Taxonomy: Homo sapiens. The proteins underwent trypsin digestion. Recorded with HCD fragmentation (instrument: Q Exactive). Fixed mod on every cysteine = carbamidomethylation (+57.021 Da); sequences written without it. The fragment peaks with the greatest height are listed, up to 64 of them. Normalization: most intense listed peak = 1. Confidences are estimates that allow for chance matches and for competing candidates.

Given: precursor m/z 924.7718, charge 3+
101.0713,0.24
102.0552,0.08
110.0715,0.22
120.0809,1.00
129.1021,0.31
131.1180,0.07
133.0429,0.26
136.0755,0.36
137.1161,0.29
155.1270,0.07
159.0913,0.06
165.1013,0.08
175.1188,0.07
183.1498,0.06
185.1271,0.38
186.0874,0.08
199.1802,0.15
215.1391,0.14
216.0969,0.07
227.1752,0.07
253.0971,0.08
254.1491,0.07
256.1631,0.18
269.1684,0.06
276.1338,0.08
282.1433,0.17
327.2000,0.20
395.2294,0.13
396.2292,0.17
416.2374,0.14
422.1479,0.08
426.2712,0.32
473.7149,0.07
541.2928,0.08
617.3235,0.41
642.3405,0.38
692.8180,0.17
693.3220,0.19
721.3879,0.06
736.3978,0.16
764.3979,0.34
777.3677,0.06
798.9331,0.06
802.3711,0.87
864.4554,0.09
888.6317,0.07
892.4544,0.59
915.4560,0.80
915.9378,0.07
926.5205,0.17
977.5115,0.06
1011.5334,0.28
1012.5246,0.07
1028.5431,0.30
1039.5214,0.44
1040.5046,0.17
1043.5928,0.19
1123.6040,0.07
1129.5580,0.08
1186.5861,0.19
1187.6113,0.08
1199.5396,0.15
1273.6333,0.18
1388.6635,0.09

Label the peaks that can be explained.
y1 +R[Label:13C(6)15N(4)] at 185.13, y2 +A at 256.16, y3 +A at 327.20, y4 +V at 426.27, y5 +D at 541.29, y6 +T at 642.34, y7 +C at 802.37, y8 +L at 915.46, y9 +L at 1028.54, y12 +SGT at 1273.63, y13 +D at 1388.66, b5 at 617.32, b6 +F at 764.40, b7 +Q at 892.45, b8 +F at 1039.52, b9 +C at 1199.54, b11(2+) +NA at 692.82, a6 at 736.40, a7 at 864.46, NA internal at 186.09, LL-28 internal at 199.18, TL internal at 215.14, LL internal at 227.18, FQ internal at 276.13, FCN internal at 422.15, imm. Q at 101.07, imm. F at 120.08, imm. C(cam) at 133.04, b11(2+) iso1 at 693.32

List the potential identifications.
R[Label:13C(6)15N(4)]TTTFFQFCNADSGTLLCTDVAAR[Label:13C(6)15N(4)] (almost certain, 99%)

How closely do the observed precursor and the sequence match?
The m/z should be 924.7710 in theory, so the error is +0.9 ppm.